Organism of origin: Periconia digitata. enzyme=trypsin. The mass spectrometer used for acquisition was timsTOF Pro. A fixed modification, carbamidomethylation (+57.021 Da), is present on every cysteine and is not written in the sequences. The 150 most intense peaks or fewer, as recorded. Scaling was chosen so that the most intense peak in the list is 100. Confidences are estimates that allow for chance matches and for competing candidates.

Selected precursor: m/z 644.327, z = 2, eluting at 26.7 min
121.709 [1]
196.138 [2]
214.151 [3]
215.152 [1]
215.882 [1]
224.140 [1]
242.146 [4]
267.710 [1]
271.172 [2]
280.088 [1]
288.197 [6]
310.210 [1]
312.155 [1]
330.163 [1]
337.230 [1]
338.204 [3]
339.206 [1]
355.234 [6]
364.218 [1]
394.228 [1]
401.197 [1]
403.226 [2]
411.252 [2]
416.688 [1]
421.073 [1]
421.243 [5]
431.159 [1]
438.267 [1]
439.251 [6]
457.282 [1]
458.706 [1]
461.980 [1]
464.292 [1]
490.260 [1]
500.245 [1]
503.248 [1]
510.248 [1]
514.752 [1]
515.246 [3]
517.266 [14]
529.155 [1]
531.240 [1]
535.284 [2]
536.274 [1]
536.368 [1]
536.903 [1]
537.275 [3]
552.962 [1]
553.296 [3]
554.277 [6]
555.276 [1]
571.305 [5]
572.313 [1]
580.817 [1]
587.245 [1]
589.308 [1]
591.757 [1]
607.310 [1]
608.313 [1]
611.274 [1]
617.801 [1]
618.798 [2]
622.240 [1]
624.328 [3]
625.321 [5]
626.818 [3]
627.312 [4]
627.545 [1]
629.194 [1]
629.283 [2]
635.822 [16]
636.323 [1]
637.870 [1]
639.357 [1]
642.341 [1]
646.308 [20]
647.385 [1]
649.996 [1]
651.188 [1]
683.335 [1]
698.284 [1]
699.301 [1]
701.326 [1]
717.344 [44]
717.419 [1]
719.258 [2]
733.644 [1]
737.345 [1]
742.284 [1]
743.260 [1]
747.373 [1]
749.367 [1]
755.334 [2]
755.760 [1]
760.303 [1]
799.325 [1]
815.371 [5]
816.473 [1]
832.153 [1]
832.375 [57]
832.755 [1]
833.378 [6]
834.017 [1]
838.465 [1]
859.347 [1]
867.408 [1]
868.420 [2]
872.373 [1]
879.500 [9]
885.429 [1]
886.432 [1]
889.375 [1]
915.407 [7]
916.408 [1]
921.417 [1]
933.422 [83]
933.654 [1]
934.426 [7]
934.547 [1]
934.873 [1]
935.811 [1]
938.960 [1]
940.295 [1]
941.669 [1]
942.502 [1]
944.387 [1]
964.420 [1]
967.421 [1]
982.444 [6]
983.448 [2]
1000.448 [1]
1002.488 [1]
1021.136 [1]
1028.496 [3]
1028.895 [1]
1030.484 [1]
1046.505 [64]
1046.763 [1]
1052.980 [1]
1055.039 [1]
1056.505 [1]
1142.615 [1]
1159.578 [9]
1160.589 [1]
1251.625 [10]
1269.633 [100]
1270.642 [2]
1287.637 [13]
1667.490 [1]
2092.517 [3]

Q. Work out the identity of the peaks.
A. 214.151 a2, 215.152 a2 M+1, 224.140 b2-H2O, 242.146 b2, 271.172 y2-NH3, 288.197 y2, 312.155 int. LTD-H2O, 330.163 int. LTD, 338.204 b3-NH3, 339.206 b3-NH3 M+1, 355.234 b3, 401.197 int. LTDA, 403.226 y3, 416.688 y7^2, 438.267 b4-H2O, 439.251 b4-NH3, 458.706 y8-NH3^2, 500.245 y4-NH3, 514.752 y9-H2O^2, 515.246 y9-NH3^2, 517.266 y4, 553.296 b5-H2O, 554.277 b5-NH3, 555.276 b5-NH3 M+1, 571.305 b5, 572.313 b5 M+1, 624.328 b6-H2O, 625.321 b6-NH3, 629.283 y5-NH3, 635.822 parent-NH3^2, 636.323 parent-NH3^2 M+1, 642.341 b6, 646.308 y5, 717.344 y6, 832.375 y7, 833.378 y7 M+1, 867.408 b8-H2O, 885.429 b8, 886.432 b8 M+1, 915.407 y8-H2O, 916.408 y8-H2O M+1, 933.422 y8, 934.426 y8 M+1, 982.444 b9-H2O, 983.448 b9-H2O M+1, 1000.448 b9, 1028.496 y9-H2O, 1046.505 y9, 1159.578 y10, 1160.589 y10 M+1, 1287.637 parent

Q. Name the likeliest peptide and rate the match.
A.
1) QLLTDAENDLR - almost certain